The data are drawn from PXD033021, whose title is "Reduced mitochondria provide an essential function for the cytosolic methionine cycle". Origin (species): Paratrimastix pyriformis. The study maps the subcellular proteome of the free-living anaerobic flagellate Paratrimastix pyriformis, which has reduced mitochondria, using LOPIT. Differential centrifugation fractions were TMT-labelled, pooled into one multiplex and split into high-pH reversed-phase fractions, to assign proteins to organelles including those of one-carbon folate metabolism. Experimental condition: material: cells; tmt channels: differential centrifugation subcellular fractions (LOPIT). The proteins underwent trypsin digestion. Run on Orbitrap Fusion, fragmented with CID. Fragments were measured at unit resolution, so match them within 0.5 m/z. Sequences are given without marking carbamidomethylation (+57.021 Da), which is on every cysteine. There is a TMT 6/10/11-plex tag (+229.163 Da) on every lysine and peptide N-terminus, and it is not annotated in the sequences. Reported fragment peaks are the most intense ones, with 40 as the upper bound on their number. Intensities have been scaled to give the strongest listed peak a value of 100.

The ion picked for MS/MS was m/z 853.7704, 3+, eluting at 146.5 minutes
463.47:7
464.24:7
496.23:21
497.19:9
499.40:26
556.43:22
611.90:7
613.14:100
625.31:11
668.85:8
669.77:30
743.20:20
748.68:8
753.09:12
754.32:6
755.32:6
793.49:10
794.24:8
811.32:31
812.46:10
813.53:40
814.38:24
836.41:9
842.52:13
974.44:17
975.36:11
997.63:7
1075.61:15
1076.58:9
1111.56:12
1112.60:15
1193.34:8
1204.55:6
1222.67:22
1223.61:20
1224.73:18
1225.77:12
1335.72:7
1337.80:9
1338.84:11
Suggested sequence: LPEEDLANLIFTYGEEPHSR
How sure: 99%
Modifications: only the fixed ones
Chemical formula: C112[13C]4H176N27[15N]O37
Calculated monoisotopic mass: 2558.2856 Da
Mass error: +1.5 ppm
Cleavages seen: 11 of 19
Species: Paratrimastix pyriformis
Measured neutral mass: 2558.289 Da
Residues the ladder does not order: L1-D5, L6-A7, G14-E15, P17-S19
Peak assignments:
mz,ion
496.23,y4
497.19,y4 M+1
499.40,b7(2+)
556.43,b8(2+)
611.90,y10(2+)
613.14,b9(2+)
625.31,y5
669.77,b10(2+)
743.20,b11(2+)
793.49,b12(2+) or y7-H2O
811.32,y7
812.46,y7 M+1
813.53,b5
814.38,b5 M+1
974.44,y8
975.36,y8 M+1
997.63,b7
1075.61,y9
1076.58,y9 M+1
1111.56,b8
1193.34,b19(2+)
1204.55,y10-H2O
1222.67,y10
1223.61,y10 M+1
1335.72,y11
1337.80,b10